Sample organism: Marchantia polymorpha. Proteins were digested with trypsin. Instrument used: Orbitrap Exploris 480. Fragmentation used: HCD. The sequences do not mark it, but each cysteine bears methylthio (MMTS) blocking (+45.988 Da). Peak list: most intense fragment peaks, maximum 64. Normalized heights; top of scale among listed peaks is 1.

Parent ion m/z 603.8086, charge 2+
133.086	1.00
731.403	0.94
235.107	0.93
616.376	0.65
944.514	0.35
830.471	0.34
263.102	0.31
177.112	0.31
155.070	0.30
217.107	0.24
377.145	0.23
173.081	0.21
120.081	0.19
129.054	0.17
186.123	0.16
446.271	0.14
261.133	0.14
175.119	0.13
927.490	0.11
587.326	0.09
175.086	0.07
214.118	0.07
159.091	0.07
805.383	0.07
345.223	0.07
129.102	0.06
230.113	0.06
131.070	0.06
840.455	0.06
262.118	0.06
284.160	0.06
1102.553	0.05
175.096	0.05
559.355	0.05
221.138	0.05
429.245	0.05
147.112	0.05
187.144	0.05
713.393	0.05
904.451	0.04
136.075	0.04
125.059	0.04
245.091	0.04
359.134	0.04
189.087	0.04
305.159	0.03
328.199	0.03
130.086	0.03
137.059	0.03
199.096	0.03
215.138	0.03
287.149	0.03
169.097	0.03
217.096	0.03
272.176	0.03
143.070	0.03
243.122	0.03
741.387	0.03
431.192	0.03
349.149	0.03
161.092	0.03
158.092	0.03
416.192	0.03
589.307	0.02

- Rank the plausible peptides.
  1) DFNVDGLTGLR	firm

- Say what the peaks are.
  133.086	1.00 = n/a
731.403	0.94 = y7
235.107	0.93 = a2
616.376	0.65 = y6
944.514	0.35 = y9
830.471	0.34 = y8
263.102	0.31 = b2
177.112	0.31 = n/a
155.070	0.30 = n/a
217.107	0.24 = n/a
377.145	0.23 = b3
173.081	0.21 = n/a
120.081	0.19 = imm(F)
129.054	0.17 = n/a
186.123	0.16 = internal-NV-CO
446.271	0.14 = y4
261.133	0.14 = n/a
175.119	0.13 = y1
927.490	0.11 = y9-NH3
587.326	0.09 = n/a
175.086	0.07 = n/a
214.118	0.07 = internal-NV
159.091	0.07 = n/a
805.383	0.07 = n/a
345.223	0.07 = y3
129.102	0.06 = n/a
230.113	0.06 = n/a
131.070	0.06 = n/a
840.455	0.06 = n/a
262.118	0.06 = internal-FN
284.160	0.06 = n/a
1102.553	0.05 = n/a
175.096	0.05 = n/a
559.355	0.05 = y5
221.138	0.05 = n/a
429.245	0.05 = y4-NH3
147.112	0.05 = n/a
187.144	0.05 = internal-LT-CO
713.393	0.05 = y7-H2O
904.451	0.04 = n/a
136.075	0.04 = n/a
125.059	0.04 = n/a
245.091	0.04 = b2-H2O
359.134	0.04 = b3-H2O
189.087	0.04 = n/a
305.159	0.03 = n/a
328.199	0.03 = y3-NH3
130.086	0.03 = n/a
137.059	0.03 = n/a
199.096	0.03 = n/a
215.138	0.03 = internal-LT
287.149	0.03 = n/a
169.097	0.03 = n/a
217.096	0.03 = n/a
272.176	0.03 = n/a
143.070	0.03 = n/a
243.122	0.03 = n/a
741.387	0.03 = n/a
431.192	0.03 = n/a
349.149	0.03 = a3
161.092	0.03 = n/a
158.092	0.03 = y1-NH3
416.192	0.03 = n/a
589.307	0.02 = n/a

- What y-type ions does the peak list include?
  y1, y3, y4, y5, y6, y7, y8 and y9.

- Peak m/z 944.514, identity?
  The identity of the m/z 944.514 peak is y9: the last 9 residues (NVDGLTGLR), charge 1+.

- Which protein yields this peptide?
  Lipoxygenase (AXG93_4776s1140, A0A176VTJ9), residues 347 to 357.